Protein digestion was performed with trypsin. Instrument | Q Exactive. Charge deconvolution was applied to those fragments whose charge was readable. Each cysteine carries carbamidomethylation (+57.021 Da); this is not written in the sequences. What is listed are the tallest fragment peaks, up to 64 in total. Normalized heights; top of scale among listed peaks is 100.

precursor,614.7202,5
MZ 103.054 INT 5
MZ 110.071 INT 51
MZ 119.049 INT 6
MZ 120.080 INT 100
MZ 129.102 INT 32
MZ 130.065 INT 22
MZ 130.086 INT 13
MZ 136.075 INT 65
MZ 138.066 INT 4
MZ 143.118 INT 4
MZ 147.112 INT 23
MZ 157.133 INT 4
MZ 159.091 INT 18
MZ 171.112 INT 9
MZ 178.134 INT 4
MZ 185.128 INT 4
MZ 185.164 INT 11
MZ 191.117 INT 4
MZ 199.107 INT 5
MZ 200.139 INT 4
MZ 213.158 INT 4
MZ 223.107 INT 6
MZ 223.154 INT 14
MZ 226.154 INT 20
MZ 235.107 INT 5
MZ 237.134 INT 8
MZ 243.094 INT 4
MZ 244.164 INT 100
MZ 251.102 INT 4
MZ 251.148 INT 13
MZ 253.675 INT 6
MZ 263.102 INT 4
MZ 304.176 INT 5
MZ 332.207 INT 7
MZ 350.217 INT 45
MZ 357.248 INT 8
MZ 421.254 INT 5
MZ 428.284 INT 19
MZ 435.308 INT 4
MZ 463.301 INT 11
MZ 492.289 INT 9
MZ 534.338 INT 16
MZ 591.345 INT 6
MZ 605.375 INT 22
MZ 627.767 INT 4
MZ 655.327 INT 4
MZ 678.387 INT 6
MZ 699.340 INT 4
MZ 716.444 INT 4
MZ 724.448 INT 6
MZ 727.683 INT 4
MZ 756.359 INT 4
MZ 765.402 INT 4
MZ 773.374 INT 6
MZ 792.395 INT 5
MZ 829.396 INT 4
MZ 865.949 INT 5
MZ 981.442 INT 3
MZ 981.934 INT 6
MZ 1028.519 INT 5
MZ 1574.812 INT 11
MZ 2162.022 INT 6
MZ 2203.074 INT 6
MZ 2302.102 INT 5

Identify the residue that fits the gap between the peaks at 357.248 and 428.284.
It works out to 71.036, which fits alanine (A) (residue mass 71.037).

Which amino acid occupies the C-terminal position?
Lysine, K.

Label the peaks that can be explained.
147.112,y1
244.164,y2
357.248,y3
428.284,y4
591.345,y5
773.374,y19+++
213.158,b2
350.217,b3
463.301,b4
534.338,b5
605.375,b6
129.102,y1-H2O
130.086,y1-NH3
226.154,y2-H2O
332.207,b3-H2O
185.164,a2
435.308,a4
157.133,int. IA-CO
185.128,int. IA
223.107,int. SY-CO
223.154,int. HI-CO
235.107,int. YA
237.134,int. VH
251.102,int. SY
251.148,int. HI
263.102,int. FD
421.254,int. VHIA
110.071,imm. H
120.080,imm. F
136.075,imm. Y
159.091,imm. W

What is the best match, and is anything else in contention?
* LVHIAAFDTAFHYHRPEIWSSYALPK (prob. 0.99)

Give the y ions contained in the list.
y1, y2, y3, y4, y5 and y19.

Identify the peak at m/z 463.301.
The peak at m/z 463.301 is b4: the first 4 residues (LVHI), charge 1+.

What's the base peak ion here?
m/z 120.080: imm. F, the immonium ion of phenylalanine.

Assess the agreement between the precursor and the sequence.
Calculated m/z: 614.7205; error: -0.5 ppm.